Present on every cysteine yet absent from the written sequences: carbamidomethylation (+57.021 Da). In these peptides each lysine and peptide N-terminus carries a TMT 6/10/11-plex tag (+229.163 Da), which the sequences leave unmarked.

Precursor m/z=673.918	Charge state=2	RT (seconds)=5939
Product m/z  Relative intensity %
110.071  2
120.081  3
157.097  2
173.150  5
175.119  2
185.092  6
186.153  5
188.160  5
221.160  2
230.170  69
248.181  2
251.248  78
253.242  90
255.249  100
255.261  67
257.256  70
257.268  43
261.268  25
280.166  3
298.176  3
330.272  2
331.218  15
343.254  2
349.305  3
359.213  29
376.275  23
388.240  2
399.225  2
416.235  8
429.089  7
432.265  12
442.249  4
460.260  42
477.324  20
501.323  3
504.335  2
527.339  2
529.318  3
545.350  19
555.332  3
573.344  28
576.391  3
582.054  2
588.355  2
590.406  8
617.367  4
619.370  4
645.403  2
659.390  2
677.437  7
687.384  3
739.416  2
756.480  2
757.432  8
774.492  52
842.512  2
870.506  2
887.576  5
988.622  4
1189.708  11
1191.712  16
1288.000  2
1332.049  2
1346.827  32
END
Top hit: ETLPSITK, 99%
Modifications: only the fixed ones
Calculated monoisotopic mass: 1345.8223 Da
Bonds covered: 7 of 7
Cleavage: one end was not made by the enzyme
Order taken from the database: none
Assignments: 230.170 is cleaved tag; 774.492 is y5; 460.260 is b2; 1346.827 is prec; 359.213 is b1; 573.344 is b3; 376.275 is y1; 477.324 is y2; 545.350 is a3; 331.218 is a1; 432.265 is a2; 590.406 is y3; 757.432 is b5; 677.437 is y4; 887.576 is y6; 442.249 is b2-H2O; 988.622 is y7; 298.176 is LPS internal; 555.332 is b3-H2O; 280.166 is LPS-H2O internal; 399.225 is TLPS internal; 756.480 is y5-H2O; 842.512 is a6; 870.506 is b6; 739.416 is b5-H2O

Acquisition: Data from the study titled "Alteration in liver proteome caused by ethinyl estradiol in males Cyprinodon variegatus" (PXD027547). Species of origin: Cyprinodon variegatus. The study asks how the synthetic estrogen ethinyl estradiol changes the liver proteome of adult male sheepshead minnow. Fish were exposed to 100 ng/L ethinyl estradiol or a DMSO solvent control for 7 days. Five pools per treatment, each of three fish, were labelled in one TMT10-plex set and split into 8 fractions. Recorded for this sample: run type: fraction series; material: liver; sex: male; TMT mix: 5 ethinyl estradiol 100 ng/L pools and 5 solvent control (DMSO) pools; time: 7 days exposure. Digest: trypsin. Measured on LTQ Orbitrap Elite.